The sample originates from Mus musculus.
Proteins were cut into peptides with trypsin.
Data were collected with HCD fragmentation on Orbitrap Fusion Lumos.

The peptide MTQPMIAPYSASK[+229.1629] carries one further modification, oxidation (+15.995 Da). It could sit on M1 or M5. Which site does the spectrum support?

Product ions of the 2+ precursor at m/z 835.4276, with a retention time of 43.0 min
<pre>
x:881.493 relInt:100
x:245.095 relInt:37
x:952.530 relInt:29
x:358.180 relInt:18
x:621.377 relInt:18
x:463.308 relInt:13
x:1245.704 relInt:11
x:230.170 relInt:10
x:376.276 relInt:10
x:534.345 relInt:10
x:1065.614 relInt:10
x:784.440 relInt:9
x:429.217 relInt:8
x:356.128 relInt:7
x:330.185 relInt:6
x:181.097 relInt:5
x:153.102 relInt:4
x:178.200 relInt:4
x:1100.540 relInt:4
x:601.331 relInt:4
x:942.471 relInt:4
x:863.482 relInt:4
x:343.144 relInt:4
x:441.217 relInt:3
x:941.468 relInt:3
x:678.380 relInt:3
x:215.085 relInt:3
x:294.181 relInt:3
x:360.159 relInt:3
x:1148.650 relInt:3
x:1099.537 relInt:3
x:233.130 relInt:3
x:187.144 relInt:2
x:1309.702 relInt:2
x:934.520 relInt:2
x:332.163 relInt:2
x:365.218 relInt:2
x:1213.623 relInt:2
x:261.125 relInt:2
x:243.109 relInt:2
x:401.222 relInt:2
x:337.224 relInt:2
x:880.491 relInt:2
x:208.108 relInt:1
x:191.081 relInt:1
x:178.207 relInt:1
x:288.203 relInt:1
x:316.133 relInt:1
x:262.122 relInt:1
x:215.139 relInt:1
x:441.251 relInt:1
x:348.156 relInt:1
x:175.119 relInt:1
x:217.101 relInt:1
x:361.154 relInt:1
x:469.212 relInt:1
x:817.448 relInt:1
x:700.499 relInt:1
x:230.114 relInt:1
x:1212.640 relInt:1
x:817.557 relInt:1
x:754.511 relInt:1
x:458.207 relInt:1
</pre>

Modification site M5, peptide MTQPM[+15.9949]IAPYSASK[+229.1629]. The observation of b3 at 361.154, y9 at 1212.640 and y10 at 1309.702 is consistent with M5 and inconsistent with M1.

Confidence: very strong
Peak annotations: y6 (881.493), internal-PM[+15.9949] (245.095), y7 (952.530), internal-PM[+15.9949]I (358.180), y4 (621.377), y2 (463.308), y10-CH4SO (1245.704), cleaved tag (230.170), y1 (376.276), y3 (534.345), y8 (1065.614), y5 (784.440), internal-PM[+15.9949]IA (429.217), y6-H2O (863.482), b3-H2O (343.144), b2-H2O (215.085), y9-CH4SO (1148.650), internal-M[+15.9949]I-CO (233.130), y10 (1309.702), y7-H2O (934.520), internal-M[+15.9949]IA (332.163), internal-M[+15.9949]I (261.125), y6(2+) (441.251), internal-PYS (348.156), internal-PM[+15.9949]-CO (217.101), b3 (361.154), internal-TQ (230.114), y9 (1212.640), b4 (458.207)